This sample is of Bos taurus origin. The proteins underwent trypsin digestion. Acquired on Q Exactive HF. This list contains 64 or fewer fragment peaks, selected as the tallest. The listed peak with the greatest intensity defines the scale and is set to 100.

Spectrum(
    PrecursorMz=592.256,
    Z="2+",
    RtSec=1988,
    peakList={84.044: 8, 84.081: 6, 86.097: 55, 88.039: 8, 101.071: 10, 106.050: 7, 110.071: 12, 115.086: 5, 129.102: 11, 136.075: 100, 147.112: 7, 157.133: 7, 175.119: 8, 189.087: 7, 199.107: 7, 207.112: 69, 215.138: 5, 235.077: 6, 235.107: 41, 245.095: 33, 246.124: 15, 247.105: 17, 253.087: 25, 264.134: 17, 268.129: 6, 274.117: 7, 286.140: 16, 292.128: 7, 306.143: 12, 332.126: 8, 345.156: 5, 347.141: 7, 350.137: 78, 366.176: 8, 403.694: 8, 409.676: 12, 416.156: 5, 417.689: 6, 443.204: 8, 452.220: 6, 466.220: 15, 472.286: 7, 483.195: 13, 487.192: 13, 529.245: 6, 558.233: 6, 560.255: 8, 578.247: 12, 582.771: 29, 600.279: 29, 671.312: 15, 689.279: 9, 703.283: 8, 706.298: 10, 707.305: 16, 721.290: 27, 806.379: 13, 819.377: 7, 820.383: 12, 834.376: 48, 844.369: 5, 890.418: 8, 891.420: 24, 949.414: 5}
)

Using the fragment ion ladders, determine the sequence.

Precursor m/z = 592.256, charge = 2+, neutral mass = 1182.497 Da.

The y series goes from the C-terminus, and its starting value is water plus a proton (19.018):
y1 106.050: +87.032 = S
y2 253.087: +147.037 = M(+15.99)
y3 350.137: +97.050 = P
y5 578.247: +228.110 = possibly D + L/I, or E + V, or M + P (order not shown)
y(n) 949.414: +371.167 = unidentified residues
From the end of the y ladder to the whole peptide (MH+): 234.09 = possibly A + Y, or F + S (order not shown)

b ladder, starting at 1.007 for a proton, read from the N-terminus:
b2 235.107: +234.100 = possibly A + Y, or F + S, or H + P (order not shown)
b3 306.143: +71.036 = A
b(n) 721.290: +415.147 = unidentified residues
b(n) 834.376: +113.086 = L/I
MH+ - H2O - last b ion: 331.12 = unidentified residues

From b 306.143, y 578.247 and the neutral mass: 300.12 = possibly H + Y, or N + W (order not shown)
From b 721.290, y 578.247 and the neutral mass: 115.02 = D

Result: [234.100 Da]A[300.12 Da]DLPM(ox)S, incomplete where a mass is shown. I and L are not distinguished.

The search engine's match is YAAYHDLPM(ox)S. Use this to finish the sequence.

YA accounts for the 234.100 gap (calc. 234.100).
YH accounts for the 300.12 gap (calc. 300.122).
The whole peptide comes to 1182.502 Da, against 1182.497 measured.

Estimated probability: 0.99
Fragment ions:
- y1, 106.050
- y2, 253.087
- y3, 350.137
- y5, 578.247
- y8, 949.414
- b2, 235.107
- b3, 306.143
- b6, 721.290
- b7, 834.376
- b7²⁺, 417.689
- b8²⁺, 466.220
- y1-H2O, 88.039
- y2-CH4SO, 189.087
- y2-H2O, 235.077
- y3-CH4SO, 286.140
- y3-H2O, 332.126
- b6-H2O, 703.283
- a2, 207.112
- a7, 806.379
- precursor-CH4SO²⁺, 560.255
- internal PM(ox), 245.095
- internal HDL, 366.176
- internal YHD, 416.156
- internal AAYH, 443.204
- internal AYHD, 487.192
- imm L/I, 86.097
- imm H, 110.071
- imm Y, 136.075